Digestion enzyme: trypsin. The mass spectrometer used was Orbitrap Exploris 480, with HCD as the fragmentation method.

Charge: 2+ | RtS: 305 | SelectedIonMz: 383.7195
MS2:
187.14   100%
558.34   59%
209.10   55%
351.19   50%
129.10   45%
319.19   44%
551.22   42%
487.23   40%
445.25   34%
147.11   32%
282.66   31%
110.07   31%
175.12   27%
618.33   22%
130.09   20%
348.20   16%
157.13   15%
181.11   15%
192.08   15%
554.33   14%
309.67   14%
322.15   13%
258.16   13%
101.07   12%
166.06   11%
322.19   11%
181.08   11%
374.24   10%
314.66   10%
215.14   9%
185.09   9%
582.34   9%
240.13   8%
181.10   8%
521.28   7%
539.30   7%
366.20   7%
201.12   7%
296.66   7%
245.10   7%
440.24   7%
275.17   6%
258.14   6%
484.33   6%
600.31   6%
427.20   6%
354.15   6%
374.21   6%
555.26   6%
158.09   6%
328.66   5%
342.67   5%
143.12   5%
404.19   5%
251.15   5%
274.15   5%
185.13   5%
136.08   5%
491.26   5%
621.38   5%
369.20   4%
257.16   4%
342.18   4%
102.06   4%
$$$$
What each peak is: 101.07 [Q immonium] | 110.07 [H immonium] | 158.09 [y1-NH3+] | 175.12 [y1+] | 181.11 [a2+] | 209.10 [b2+] | 322.19 [b3+] | 348.20 [y6++] | 374.21 [y3+] | 445.25 [y4+] | 558.34 [y5+]
Rank 1: AHLAAQR
Match confidence: strong
Could also be: none in contention
Modified residues: none | Monoisotopic mass: 765.4246 Da | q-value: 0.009 | Organism: Kitasatospora purpeofusca | Observed mass: 765.424 Da | Order taken from the database: A5-Q6